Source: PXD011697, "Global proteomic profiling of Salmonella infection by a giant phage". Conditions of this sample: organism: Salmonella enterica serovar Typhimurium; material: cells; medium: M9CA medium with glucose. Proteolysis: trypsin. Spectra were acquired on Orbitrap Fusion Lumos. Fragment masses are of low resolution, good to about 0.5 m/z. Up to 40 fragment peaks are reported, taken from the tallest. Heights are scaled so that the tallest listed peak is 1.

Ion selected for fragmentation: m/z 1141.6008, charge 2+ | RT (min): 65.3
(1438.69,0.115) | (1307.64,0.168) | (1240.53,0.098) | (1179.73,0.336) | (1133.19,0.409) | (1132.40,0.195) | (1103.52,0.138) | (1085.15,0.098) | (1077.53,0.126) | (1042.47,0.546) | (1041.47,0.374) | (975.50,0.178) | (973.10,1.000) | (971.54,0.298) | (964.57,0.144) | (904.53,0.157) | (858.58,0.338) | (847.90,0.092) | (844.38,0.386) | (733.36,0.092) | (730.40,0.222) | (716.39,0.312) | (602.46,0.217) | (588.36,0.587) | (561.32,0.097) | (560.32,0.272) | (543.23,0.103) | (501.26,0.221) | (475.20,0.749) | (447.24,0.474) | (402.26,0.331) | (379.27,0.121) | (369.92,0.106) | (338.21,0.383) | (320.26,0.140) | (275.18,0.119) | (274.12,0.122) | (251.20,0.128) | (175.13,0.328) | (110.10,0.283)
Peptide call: LSHHLQQMQHALQQTVGAVR - very strong, 99%
Mods: none
Formula: C97H160N34O28S
Monoisotopic mass: 2281.1862 Da
Precursor error: +0.4 ppm
Share of listed intensity explained: 86%
Bond coverage: 18 of 19
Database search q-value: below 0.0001
Measured neutral mass: 2281.187 Da
What each peak is: y1 = 175.13; y2 = 274.12; y4 = 402.26; y5 = 501.26; y6 = 602.46; y7 = 730.40; y8 = 858.58; y9 = 971.54; y10 = 1042.47; y11 = 1179.73; y12 = 1307.64; y13 = 1438.69; y15²⁺ = 847.90; y16²⁺ = 904.53; y17²⁺ = 973.10; y18²⁺ = 1041.47; y19²⁺ = 1085.15; b3 = 338.21; b4 = 475.20; b5 = 588.36; b6 = 716.39; b7 = 844.38; b8 = 975.50; b9 = 1103.52; b10 = 1240.53; b3-H2O = 320.26; a4 = 447.24; a5 = 560.32; prec-H2O²⁺ = 1132.40; H immonium = 110.10